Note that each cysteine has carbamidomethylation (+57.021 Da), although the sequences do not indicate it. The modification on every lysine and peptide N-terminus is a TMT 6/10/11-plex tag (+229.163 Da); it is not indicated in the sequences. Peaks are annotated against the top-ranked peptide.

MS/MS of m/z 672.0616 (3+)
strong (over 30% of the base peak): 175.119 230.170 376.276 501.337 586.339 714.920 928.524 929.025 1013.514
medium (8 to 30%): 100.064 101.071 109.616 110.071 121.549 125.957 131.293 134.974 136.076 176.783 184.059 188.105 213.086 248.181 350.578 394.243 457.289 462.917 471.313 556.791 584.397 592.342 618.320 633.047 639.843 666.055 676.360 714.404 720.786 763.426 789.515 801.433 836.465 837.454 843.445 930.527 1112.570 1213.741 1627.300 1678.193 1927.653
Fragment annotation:
101.071 → imm Q
175.119 → y1
230.170 → cleaved tag
471.313 → b2
501.337 → y7(2+)
586.339 → b3
666.055 → prec-H2O(3+)
714.404 → b4
714.920 → y11(2+)
763.426 → y12-H2O(2+)
789.515 → y5
801.433 → b5
836.465 → y13(2+)
1013.514 → b7
1112.570 → b8
1213.741 → y9
Leading candidate: LQDQSPDVLSAKVR - confident, 99%
Mass error: +0.3 ppm | Share of listed intensity explained: 40% | Bond coverage: 9 of 13 | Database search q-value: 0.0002 | Protein: Inter-alpha-trypsin inhibitor heavy chain 4 (ITIH4, A0ABI7XZM6) | Organism: Felis catus

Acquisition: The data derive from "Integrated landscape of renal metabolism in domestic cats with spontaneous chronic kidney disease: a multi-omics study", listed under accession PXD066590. The sample was prepared from Felis catus. Recorded for this sample: material: kidney medulla. The peptides result from digestion with trypsin. Instrument = Orbitrap Fusion Lumos.